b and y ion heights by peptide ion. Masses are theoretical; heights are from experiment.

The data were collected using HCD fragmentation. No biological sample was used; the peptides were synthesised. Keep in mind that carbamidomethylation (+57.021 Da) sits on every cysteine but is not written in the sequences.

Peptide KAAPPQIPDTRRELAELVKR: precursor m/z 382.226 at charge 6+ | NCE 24
457.61  100 y(11)+++, 528.31  45 y(13)+++, 271.18  41 b(3)+, 368.23  41 b(4)+, 593.34  14 b(6)+, 303.21  8 y(2)+,
465.28  8 b(5)+, 175.12  7 y(1)+, 566.00  7 y(14)+++, 258.19  6 y(4)++, 402.28  6 y(3)+, 608.69  6 y(15)+++,
706.42  5 b(7)+, 233.14  2 b(5)++, 297.17  2 b(6)++, 459.76  2 b(9)++, 495.95  2 y(12)+++, 515.37  2 y(4)+,
200.14  1 b(2)+, 201.64  1 y(3)++

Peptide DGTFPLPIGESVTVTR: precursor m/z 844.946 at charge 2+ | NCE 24
1058.58  100 y(10)+, 634.86  80 y(12)++, 1268.72  76 y(12)+, 529.80  50 y(10)++, 708.40  35 y(13)++, 274.10  33 b(3)+,
848.45  27 y(8)+, 631.31  22 b(6)+, 421.17  11 b(4)+, 518.22  11 b(5)+, 1171.67  8 y(11)+, 276.17  5 y(2)+,
476.28  5 y(4)+, 662.38  5 y(6)+, 841.45  5 b(8)+, 586.34  3 y(11)++, 791.43  3 y(7)+, 961.53  3 y(9)+,
175.12  2 y(1)+, 375.24  2 y(3)+, 1415.79  2 y(13)+, 575.35  1 y(5)+, 758.92  1 y(14)++

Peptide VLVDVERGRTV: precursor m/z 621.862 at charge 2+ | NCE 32
572.33  100 y(10)++, 408.74  34 y(7)++, 213.16  18 b(2)+, 512.80  9 b(9)++, 294.68  6 y(5)++, 359.20  6 y(6)++,
466.25  4 y(8)++, 515.79  4 y(9)++, 563.32  4 b(10)++, 427.26  3 b(4)+, 432.26  3 y(4)+, 588.36  3 y(5)+,
811.47  2 b(7)+, 931.50  2 y(8)+, 1030.56  2 y(9)+, 219.13  1 y(2)+, 312.23  1 b(3)+, 816.47  1 y(7)+